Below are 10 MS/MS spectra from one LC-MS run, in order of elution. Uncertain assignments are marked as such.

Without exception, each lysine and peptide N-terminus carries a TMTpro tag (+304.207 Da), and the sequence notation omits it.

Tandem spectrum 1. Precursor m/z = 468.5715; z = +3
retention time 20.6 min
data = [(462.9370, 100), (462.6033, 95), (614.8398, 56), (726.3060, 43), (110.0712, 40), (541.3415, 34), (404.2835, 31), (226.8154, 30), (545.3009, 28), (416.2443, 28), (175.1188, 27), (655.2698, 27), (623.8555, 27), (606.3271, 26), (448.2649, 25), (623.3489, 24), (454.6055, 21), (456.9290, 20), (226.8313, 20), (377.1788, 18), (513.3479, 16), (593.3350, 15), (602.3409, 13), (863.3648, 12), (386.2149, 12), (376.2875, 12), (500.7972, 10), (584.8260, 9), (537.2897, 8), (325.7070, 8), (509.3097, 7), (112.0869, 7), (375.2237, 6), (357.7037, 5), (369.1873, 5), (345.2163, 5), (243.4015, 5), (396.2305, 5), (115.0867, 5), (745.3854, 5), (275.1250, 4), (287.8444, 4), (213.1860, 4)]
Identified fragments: 175.1188 -> y1 +R, 377.1788 -> y3 +SD, 655.2698 -> y5 +YD, 726.3060 -> y6 +A, 863.3648 -> y7 +H, 404.2835 -> b1 +V, 541.3415 -> b2 +H, 375.2237 -> b4++ +HA, 376.2875 -> a1, 513.3479 -> a2, 110.0712 -> immonium H, 112.0869 -> immonium R-NH3
Assignment: VHHAYDSDR
Probability correct: 0.99
PTMs: only the fixed ones; Theoretical neutral mass: 1402.6914 Da; Mass error: +0.9 ppm; Bonds covered: 6 of 8; Observed mass: 1402.693 Da

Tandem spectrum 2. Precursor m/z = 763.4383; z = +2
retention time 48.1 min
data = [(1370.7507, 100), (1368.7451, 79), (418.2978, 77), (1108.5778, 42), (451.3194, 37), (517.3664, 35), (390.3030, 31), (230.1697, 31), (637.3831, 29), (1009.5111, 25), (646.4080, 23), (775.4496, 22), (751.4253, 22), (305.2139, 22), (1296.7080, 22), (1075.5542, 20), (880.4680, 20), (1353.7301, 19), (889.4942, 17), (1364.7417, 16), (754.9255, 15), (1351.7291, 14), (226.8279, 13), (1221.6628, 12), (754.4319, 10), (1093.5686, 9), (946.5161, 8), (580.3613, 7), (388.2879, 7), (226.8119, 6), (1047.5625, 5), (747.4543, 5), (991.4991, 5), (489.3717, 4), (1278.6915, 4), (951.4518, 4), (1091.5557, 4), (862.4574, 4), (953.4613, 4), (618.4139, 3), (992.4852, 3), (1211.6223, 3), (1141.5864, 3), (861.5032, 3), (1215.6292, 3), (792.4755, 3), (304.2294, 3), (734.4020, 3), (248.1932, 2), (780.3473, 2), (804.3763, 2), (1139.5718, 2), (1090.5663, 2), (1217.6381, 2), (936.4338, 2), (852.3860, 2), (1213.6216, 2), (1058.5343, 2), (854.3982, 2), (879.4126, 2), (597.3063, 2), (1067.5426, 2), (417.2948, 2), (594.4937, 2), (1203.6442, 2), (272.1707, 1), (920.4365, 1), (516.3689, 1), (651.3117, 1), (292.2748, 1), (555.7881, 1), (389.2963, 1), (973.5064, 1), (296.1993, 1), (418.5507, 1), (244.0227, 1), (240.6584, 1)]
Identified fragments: 451.3194 -> y1 +K, 580.3613 -> y2 +E, 637.3831 -> y3 +G, 751.4253 -> y4 +N, 880.4680 -> y5 +E, 1009.5111 -> y6 +E, 1108.5778 -> y7 +V, 418.2978 -> b1 +I, 517.3664 -> b2 +V, 646.4080 -> b3 +E, 775.4496 -> b4 +E, 889.4942 -> b5 +N, 946.5161 -> b6 +G, 1075.5542 -> b7 +E, 734.4020 -> y4-NH3, 862.4574 -> y5-H2O, 991.4991 -> y6-H2O, 992.4852 -> y6-NH3, 1090.5663 -> y7-H2O, 1091.5557 -> y7-NH3, 1058.5343 -> b7-NH3, 390.3030 -> a1, 489.3717 -> a2, 618.4139 -> a3, 747.4543 -> a4, 861.5032 -> a5, 1047.5625 -> a7, 754.4319 -> precursor-H2O++, 754.9255 -> precursor-NH3++, 305.2139 -> cleaved tag
Assignment: IVEENGEK
Probability correct: 0.99
PTMs: only the fixed ones; Theoretical neutral mass: 1524.8645 Da; Mass error: -1.6 ppm; Bonds covered: 7 of 7; Observed mass: 1524.862 Da

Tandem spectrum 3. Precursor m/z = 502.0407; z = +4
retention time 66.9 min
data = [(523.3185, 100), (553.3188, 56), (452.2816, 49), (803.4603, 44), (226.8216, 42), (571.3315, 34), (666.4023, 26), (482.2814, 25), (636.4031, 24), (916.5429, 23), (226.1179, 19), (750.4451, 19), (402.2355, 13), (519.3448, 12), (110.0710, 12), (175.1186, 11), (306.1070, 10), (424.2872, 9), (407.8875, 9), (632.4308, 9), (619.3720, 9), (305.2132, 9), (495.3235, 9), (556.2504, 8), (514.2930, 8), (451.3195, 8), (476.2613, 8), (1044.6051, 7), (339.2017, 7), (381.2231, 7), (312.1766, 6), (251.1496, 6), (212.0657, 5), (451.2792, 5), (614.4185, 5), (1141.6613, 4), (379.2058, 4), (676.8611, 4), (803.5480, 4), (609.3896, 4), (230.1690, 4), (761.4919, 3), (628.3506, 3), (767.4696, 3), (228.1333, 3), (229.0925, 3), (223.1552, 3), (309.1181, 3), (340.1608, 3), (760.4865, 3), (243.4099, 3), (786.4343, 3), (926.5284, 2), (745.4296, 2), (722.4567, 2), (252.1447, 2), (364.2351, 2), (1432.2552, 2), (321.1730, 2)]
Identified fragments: 175.1186 -> y1 +R, 312.1766 -> y2 +H, 482.2814 -> y4 +GL, 553.3188 -> y5 +A, 666.4023 -> y6 +I, 803.4603 -> y7 +H, 402.2355 -> y7++, 916.5429 -> y8 +I, 1044.6051 -> y9 +Q, 1141.6613 -> y10 +P, 571.3315 -> y10++, 381.2231 -> y10+++, 628.3506 -> y11++ +N, 452.2816 -> b1 +F, 523.3185 -> b2 +A, 636.4031 -> b3 +L, 750.4451 -> b4 +N, 786.4343 -> y7-NH3, 514.2930 -> y9-NH3++, 676.8611 -> y12-NH3++, 424.2872 -> a1, 495.3235 -> a2, 223.1552 -> internal-IH-CO, 226.1179 -> internal-PQ, 228.1333 -> internal-LN, 229.0925 -> internal-NN, 251.1496 -> internal-IH, 339.2017 -> internal-PQI, 340.1608 -> internal-NPQ, 364.2351 -> internal-IHI, 379.2058 -> internal-QIH, 476.2613 -> internal-PQIH, 110.0710 -> immonium H, 305.2132 -> cleaved tag
Assignment: FALNNPQIHIAGLHR
Probability correct: 0.99
PTMs: only the fixed ones; Theoretical neutral mass: 2004.1342 Da; Mass error: -0.3 ppm; Bonds covered: 13 of 14; Observed mass: 2004.134 Da

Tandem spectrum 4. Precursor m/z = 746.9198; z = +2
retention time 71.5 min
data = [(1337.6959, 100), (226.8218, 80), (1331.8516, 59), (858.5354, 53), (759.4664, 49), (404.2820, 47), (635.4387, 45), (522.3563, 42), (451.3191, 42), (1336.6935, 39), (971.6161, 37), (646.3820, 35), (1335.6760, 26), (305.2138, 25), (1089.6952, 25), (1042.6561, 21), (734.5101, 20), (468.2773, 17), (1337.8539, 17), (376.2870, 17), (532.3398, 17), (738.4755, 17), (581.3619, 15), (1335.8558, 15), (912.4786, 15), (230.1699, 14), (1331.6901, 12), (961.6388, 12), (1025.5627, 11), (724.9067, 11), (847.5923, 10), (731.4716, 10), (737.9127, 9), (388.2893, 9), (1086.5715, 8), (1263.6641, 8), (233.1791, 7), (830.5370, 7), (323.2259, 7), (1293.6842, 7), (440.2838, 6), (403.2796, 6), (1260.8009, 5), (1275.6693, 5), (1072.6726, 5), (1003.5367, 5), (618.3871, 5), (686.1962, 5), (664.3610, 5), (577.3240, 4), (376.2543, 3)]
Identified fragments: 577.3240 -> y5, 664.3610 -> y6 +S, 912.4786 -> y8 +FT, 1025.5627 -> y9 +L, 468.2773 -> b1 +Y, 581.3619 -> b2 +L, 1003.5367 -> b6, 1086.5715 -> b7-H2O, 440.2838 -> a1, 737.9127 -> precursor-H2O++, 305.2138 -> cleaved tag
Assignment: YLFTSSTLTR
Probability correct: 0.90
PTMs: only the fixed ones; Theoretical neutral mass: 1491.8258 Da; Mass error: -0.5 ppm; Bonds covered: 5 of 9; Observed mass: 1491.825 Da
Apparently also in the isolation window: VQNLVLAK (2+), giving 451.3191 -> y1, 522.3563 -> y2, 532.3398 -> b2, 635.4387 -> y3, 646.3820 -> b3, 734.5101 -> y4, 759.4664 -> b4, 847.5923 -> y5, 858.5354 -> b5, 961.6388 -> y6, 971.6161 -> b6, 1042.6561 -> b7, 1089.6952 -> y7

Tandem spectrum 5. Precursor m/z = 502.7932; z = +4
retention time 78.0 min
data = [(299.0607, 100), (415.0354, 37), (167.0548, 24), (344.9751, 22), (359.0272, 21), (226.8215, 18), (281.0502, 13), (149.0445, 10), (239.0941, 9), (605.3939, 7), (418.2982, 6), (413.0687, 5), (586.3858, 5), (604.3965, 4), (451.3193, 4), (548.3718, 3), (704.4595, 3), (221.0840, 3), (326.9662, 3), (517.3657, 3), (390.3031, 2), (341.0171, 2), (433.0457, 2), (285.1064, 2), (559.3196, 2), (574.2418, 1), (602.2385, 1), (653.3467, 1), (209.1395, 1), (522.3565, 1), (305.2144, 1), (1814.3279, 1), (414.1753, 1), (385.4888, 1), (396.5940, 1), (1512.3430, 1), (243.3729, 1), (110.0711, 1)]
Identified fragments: 451.3193 -> y1 +K, 548.3718 -> y2 +P, 605.3939 -> y3 +G, 704.4595 -> y4 +V, 559.3196 -> y7++ +FEH, 653.3467 -> y9++ +GM, 418.2982 -> b1 +I, 517.3657 -> b2 +V, 604.3965 -> b3 +S, 586.3858 -> b3-H2O, 390.3031 -> a1, 110.0711 -> immonium H, 305.2144 -> cleaved tag
Assignment: IVSVGMFEHVGPK
Probability correct: 0.90
PTMs: only the fixed ones; Theoretical neutral mass: 2007.1472 Da; Mass error: -1.8 ppm; Bonds covered: 9 of 12; Observed mass: 2007.144 Da

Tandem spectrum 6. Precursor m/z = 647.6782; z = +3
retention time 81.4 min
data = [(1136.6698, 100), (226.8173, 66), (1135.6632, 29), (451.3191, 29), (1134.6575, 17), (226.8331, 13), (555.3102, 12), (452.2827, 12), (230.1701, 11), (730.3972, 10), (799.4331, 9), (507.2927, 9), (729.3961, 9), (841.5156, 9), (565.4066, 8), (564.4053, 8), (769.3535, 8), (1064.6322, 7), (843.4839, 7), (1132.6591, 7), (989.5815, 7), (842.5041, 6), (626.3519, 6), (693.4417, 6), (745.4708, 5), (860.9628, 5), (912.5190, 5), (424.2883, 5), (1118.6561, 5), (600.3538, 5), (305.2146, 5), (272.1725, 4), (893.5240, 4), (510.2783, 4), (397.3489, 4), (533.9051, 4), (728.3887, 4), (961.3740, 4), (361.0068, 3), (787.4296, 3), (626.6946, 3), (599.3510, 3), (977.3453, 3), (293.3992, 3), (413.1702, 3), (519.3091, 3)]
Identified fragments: 272.1725 -> y2 +PR, 510.2783 -> y4 +TH, 769.3535 -> y7 +SGD, 555.3102 -> b2 +SY, 799.4331 -> b4 +PF, 912.5190 -> b5 +I, 305.2146 -> cleaved tag
Assignment: SYPFIFLSGDTHPR
Probability correct: 0.90
PTMs: only the fixed ones; Theoretical neutral mass: 1940.0117 Da; Mass error: +0.6 ppm; Bonds covered: 6 of 13; Observed mass: 1940.013 Da

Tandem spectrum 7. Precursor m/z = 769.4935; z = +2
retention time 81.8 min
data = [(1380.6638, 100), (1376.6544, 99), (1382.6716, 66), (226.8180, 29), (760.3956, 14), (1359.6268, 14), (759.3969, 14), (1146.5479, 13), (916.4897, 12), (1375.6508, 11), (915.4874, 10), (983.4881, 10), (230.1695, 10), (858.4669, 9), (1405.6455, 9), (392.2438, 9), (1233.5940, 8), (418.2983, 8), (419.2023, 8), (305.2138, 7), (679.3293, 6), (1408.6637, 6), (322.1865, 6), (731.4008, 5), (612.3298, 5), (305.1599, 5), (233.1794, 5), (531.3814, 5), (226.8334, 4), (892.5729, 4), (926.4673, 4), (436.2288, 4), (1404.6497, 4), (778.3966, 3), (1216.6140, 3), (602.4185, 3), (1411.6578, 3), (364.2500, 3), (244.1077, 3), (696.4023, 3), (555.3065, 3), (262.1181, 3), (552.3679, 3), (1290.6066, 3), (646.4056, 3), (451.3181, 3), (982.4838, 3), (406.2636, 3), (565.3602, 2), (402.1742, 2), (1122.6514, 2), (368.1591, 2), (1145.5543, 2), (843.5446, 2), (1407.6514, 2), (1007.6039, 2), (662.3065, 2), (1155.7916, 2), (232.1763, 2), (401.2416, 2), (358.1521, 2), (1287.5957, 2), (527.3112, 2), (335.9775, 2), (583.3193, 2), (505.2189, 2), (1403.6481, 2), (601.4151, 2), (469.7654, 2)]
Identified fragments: 451.3181 -> y1 +K, 552.3679 -> y2 +T, 892.5729 -> y5 +NLL, 1007.6039 -> y6 +D, 418.2983 -> b1 +L, 531.3814 -> b2 +L, 646.4056 -> b3 +D, 305.2138 -> cleaved tag
Assignment: LLDNLLTK
Probability correct: 0.90
PTMs: only the fixed ones; Theoretical neutral mass: 1536.9736 Da; Mass error: -0.8 ppm; Bonds covered: 5 of 7; Observed mass: 1536.972 Da
Apparently also in the isolation window: SYGFVGWNFR (2+), giving 322.1865 -> y2, 436.2288 -> y3, 555.3065 -> b2, 612.3298 -> b3, 679.3293 -> y5, 759.3969 -> b4, 778.3966 -> y6, 858.4669 -> b5, 915.4874 -> b6, 982.4838 -> y8, 1145.5543 -> y9

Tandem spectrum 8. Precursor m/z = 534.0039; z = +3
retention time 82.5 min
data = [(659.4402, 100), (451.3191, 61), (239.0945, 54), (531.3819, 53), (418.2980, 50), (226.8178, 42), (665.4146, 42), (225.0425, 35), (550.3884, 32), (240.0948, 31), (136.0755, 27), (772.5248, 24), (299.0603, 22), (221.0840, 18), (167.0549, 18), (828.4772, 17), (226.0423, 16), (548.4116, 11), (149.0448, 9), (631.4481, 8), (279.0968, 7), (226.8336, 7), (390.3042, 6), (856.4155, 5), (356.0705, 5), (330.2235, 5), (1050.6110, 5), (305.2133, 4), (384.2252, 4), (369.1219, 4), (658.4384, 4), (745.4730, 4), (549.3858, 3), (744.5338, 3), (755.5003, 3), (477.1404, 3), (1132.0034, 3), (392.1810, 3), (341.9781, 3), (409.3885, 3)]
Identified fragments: 451.3191 -> y1 +K, 550.3884 -> y2 +V, 665.4146 -> y3 +D, 828.4772 -> y4 +Y, 418.2980 -> b1 +L, 531.3819 -> b2 +L, 659.4402 -> b3 +Q, 772.5248 -> b4 +I, 1050.6110 -> b6 +YD, 755.5003 -> b4-NH3, 390.3042 -> a1, 631.4481 -> a3, 744.5338 -> a4, 279.0968 -> internal-YD, 392.1810 -> internal-IYD, 136.0755 -> immonium Y, 305.2133 -> cleaved tag
Assignment: LLQIYDVK
Probability correct: 0.99
PTMs: only the fixed ones; Theoretical neutral mass: 1598.9893 Da; Mass error: +0.4 ppm; Bonds covered: 7 of 7; Observed mass: 1598.990 Da

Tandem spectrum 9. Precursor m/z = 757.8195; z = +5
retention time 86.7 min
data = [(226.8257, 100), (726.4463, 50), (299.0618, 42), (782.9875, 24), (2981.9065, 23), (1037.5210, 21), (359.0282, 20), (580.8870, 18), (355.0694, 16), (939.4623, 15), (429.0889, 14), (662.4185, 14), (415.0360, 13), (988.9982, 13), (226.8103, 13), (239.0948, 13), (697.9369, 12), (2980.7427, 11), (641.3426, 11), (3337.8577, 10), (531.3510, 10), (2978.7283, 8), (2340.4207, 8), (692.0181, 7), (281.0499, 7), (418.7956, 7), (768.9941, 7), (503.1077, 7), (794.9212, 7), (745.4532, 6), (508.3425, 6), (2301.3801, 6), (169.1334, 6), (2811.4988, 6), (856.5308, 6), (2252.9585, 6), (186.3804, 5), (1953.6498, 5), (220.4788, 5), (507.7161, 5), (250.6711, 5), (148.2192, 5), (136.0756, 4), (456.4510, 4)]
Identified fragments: 508.3425 -> y2 +GK, 794.9212 -> y11++, 939.4623 -> y14++ +SSD, 988.9982 -> y15++ +V, 1037.5210 -> y16++ +P, 692.0181 -> y16+++, 418.7956 -> b2++ +VK, 531.3510 -> b4++ +PQ, 580.8870 -> b5++ +V, 662.4185 -> b6++ +Y, 697.9369 -> b7++ +A, 726.4463 -> b8++ +G, 782.9875 -> b9++ +L, 856.5308 -> b10++ +F, 136.0756 -> immonium Y
Assignment: VKPQVYAGLFPVSSDDYEAFRDALGK
Probability correct: 0.90
PTMs: only the fixed ones; Theoretical neutral mass: 3784.0657 Da; Mass error: -1.2 ppm; Bonds covered: 12 of 25; Observed mass: 3784.061 Da

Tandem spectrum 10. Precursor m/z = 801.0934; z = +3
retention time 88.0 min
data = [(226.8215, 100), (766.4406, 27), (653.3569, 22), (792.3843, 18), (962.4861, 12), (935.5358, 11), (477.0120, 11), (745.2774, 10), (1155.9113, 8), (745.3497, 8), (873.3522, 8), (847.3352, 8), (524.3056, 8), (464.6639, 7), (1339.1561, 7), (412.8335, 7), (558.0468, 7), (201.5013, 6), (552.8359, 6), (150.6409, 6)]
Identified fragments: 792.3843 -> y7, 962.4861 -> y9 +GI, 653.3569 -> b3 +SFN, 766.4406 -> b4 +I
Assignment: SFNIPALTGAYGIIENSSSR
Probability correct: 0.60
Competing matches: another sequence or form - 0.40
Observed mass: 2400.258 Da

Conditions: The enzyme used for digestion was trypsin. Acquisition instrument: Orbitrap Fusion Lumos.